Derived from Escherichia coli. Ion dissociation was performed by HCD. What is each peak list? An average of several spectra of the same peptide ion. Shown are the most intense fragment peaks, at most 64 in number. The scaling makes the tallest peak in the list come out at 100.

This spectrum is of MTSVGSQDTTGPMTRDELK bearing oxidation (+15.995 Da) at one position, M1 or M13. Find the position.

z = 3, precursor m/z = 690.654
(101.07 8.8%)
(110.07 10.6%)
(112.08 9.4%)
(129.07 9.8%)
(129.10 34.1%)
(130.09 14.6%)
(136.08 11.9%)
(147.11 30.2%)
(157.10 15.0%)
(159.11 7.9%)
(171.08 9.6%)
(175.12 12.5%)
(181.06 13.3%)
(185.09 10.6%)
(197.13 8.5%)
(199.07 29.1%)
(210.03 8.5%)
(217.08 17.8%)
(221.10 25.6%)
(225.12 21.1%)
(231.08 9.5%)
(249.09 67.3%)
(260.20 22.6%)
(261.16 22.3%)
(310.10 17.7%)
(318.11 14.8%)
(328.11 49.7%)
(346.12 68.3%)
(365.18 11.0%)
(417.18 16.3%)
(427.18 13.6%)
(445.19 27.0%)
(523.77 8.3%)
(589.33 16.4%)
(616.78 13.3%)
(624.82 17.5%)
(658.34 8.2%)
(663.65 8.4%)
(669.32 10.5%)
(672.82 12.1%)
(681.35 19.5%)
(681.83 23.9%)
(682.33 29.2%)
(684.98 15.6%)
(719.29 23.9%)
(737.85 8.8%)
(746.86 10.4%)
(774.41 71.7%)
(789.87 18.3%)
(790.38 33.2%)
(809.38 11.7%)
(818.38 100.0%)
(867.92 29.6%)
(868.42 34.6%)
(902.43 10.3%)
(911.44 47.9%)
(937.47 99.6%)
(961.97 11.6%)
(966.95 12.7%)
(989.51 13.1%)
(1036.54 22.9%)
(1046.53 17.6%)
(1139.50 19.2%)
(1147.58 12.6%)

The residue carrying it is M1: M(+15.99)TSVGSQDTTGPMTRDELK. A fit to b2 at 249.09, y15++ at 818.38 and y17++ at 911.44 is obtained with M1 and not with M13.

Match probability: 0.99
Fragment matches:
  147.11 y1
  260.20 y2
  989.51 y8
  1046.53 y9
  523.77 y9++
  1147.58 y10
  624.82 y11++
  682.33 y12++
  789.87 y14++
  818.38 y15++
  867.92 y16++
  911.44 y17++
  961.97 y18++
  249.09 b2
  129.10 y1-H2O
  130.09 y1-NH3
  737.85 y13-NH3++
  809.38 y15-H2O++
  902.43 y17-H2O++
  185.09 b2-CH4SO
  231.08 b2-H2O
  318.11 b3-H2O
  417.18 b4-H2O
  221.10 a2
  669.32 p-CH4SO+++
  684.98 p-NH3+++
  101.07 imm(Q)
  790.38 y14++ isotope
  868.42 y16++ isotope